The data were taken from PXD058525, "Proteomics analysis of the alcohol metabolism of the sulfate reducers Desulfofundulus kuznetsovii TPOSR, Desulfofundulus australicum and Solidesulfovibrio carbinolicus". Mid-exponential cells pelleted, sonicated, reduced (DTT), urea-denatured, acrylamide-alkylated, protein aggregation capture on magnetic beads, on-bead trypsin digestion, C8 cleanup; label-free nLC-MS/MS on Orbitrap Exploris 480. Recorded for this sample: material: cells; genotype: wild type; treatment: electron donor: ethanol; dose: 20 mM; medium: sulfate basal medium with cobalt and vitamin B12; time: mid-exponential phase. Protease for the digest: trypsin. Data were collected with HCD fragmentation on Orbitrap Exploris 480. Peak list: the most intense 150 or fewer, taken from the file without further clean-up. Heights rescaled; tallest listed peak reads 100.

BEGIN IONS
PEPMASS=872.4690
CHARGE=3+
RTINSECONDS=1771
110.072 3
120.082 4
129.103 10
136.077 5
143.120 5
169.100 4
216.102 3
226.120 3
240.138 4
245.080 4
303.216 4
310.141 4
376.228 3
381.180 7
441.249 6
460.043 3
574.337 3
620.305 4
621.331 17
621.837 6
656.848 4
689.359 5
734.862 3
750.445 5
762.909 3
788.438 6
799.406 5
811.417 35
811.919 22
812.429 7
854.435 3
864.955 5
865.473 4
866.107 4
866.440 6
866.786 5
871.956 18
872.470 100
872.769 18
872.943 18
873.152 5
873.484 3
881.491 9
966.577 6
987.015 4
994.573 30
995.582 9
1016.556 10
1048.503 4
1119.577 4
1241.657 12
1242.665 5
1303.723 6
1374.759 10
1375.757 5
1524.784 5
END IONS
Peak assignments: y2 303.216 | y5 574.337 | y6 689.359 | y7 788.438 | y9 1016.556 | y11 1241.657 | y11++ 621.331 | y12++ 656.848 | y14 1524.784 | y15++ 811.417 | b6 750.445 | b7 881.491 | b7++ 441.249 | b8 994.573 | b11 1303.723 | b12 1374.759 | b15++ 864.955 | b2-NH3++ 120.082 | a8 966.577 | precursor-NH3+++ 866.786 | precursor+++ 872.470 | int AP 169.100 | int PQ 226.120 | int PPD 310.141 | int PPDA 381.180 | imm. H 110.072 | y11++ iso1 621.837 | y15++ iso1 811.919 | b8 iso1 995.582 | y11 iso1 1242.665 | b12 iso1 1375.757
Rank 1: VRHILMMLPPDAPQEVVDAAEKR
Assignment confidence: firm, 99%
Modifications: none; Chemical formula: C114H191N33O33S2; Calculated mass: 2614.3723 Da; Precursor mass error: +4.9 ppm; Explained intensity: 71%; Cleavages seen: 12 of 22; Neutral mass: 2614.385 Da